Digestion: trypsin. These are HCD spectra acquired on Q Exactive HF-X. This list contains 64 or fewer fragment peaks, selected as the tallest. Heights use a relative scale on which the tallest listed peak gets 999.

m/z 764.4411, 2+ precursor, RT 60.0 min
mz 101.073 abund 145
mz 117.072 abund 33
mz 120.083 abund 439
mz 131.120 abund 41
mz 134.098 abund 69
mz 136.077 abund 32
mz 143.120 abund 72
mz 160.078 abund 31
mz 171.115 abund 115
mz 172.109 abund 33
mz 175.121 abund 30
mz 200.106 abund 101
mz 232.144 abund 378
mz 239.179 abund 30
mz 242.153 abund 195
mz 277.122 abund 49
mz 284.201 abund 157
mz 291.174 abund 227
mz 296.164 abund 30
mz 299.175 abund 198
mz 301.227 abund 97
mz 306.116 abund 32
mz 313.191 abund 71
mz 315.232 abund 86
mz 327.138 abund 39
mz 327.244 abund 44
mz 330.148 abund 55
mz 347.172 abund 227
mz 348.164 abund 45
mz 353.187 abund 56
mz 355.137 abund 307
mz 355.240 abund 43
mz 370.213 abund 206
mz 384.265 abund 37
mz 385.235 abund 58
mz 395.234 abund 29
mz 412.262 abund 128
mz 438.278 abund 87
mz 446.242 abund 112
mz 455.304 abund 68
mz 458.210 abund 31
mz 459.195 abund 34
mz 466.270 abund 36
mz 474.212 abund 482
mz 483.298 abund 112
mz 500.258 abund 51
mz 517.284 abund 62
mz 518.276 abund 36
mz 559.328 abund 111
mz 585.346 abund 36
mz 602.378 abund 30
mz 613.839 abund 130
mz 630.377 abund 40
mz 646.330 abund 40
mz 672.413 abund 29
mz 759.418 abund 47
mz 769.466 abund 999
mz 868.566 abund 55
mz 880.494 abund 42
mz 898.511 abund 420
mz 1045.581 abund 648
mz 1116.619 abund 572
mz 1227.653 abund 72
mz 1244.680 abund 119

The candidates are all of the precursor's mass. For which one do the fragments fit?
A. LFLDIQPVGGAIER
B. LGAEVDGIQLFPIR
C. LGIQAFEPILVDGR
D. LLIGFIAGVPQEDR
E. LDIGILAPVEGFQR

C, that is, LGIQAFEPILVDGR. Matched b and y ions by option: 1 for A, 3 for B, 17 for C, 1 for D and 1 for E.

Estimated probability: 99%
Peaks accounted for: 769.466 -> y(7), 1045.581 -> y(9), 1116.619 -> y(10), 120.083 -> immonium F, 898.511 -> y(8), 232.144 -> y(2), 347.172 -> y(3), 370.213 -> internal GIQA, 299.175 -> internal GIQ, 242.153 -> internal IQ, 284.201 -> b(3), 101.073 -> immonium Q, 613.839 -> y(11)-18^2+, 412.262 -> b(4), 1244.680 -> y(11), 171.115 -> b(2), 483.298 -> b(5), 446.242 -> y(4), 559.328 -> y(5), 200.106 -> internal QA, 1227.653 -> y(11)-17, 143.120 -> a(2), 313.191 -> internal IQA, 455.304 -> a(5), 385.235 -> y(7)^2+, 330.148 -> y(3)-17, 277.122 -> internal FE, 759.418 -> b(7), 880.494 -> y(8)-18, 384.265 -> a(4), 466.270 -> b(5)-17, 172.109 -> internal QA-28, 175.121 -> y(1), 395.234 -> b(4)-17, 672.413 -> y(6)